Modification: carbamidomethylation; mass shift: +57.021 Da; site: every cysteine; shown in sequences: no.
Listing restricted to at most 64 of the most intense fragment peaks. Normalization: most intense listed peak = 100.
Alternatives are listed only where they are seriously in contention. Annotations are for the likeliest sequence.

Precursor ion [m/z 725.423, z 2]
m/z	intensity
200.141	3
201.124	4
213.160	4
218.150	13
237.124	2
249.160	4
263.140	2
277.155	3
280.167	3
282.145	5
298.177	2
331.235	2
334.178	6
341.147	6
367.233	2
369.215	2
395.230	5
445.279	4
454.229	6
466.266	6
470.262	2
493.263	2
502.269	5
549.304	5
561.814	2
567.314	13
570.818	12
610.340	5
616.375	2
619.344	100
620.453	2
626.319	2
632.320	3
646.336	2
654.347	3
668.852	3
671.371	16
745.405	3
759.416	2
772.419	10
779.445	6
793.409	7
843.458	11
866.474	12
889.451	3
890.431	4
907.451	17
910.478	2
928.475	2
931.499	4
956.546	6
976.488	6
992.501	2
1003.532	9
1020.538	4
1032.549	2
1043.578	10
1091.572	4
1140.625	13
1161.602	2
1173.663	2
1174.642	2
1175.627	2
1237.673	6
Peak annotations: 218.150 (y2 +AK); 331.235 (y3 +I); 445.279 (y4 +N); 671.371 (y6 +PE); 772.419 (y7 +T); 843.458 (y8 +A); 956.546 (y9 +L); 1043.578 (y10 +S); 1140.625 (y11 +P); 570.818 (y11(2+)); 1237.673 (y12 +P); 619.344 (y12(2+)); 213.160 (b2 +LV); 200.141 (y2-18); 201.124 (y2-17); 654.347 (y6-17); 470.262 (y9-17(2+)); 561.814 (y11-18(2+)); 610.340 (y12-18(2+)); 280.167 (internal-PSL-18); 282.145 (internal-PPS); 298.177 (internal-PSL); 341.147 (internal-PEN); 369.215 (internal-PSLA); 395.230 (internal-PPSL); 454.229 (internal-PENI); 466.266 (internal-PPSLA); 567.314 (internal-PPSLAT)
Best hit: LVPPSLATPENIAK
Certainty: secure, 99%
Mods: none
Formula: C66H112N16O20
Matched intensity: 66%
Backbone bonds with an ion: 10 of 13
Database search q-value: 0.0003
Protein match: Inter-alpha-trypsin inhibitor heavy chain H4-like isoform X1 (LOC113522488, A0A6J3CFW0)
Order not shown by the fragments: L1-V2, P9-E10, A13-K14
Probably mixed in: IYGIHSYASGLLR/2 at m/z 725.40, with 277.155 (b2); 334.178 (b3); 616.375 (y6); 779.445 (y7); 866.474 (y8); 1003.532 (y9)

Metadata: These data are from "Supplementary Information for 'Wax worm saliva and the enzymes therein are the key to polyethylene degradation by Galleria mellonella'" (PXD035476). Biological source: Galleria mellonella. Experimental condition: material: saliva; time: larva; medium: beeswax. The digestion used trypsin. Instrument: Q Exactive HF.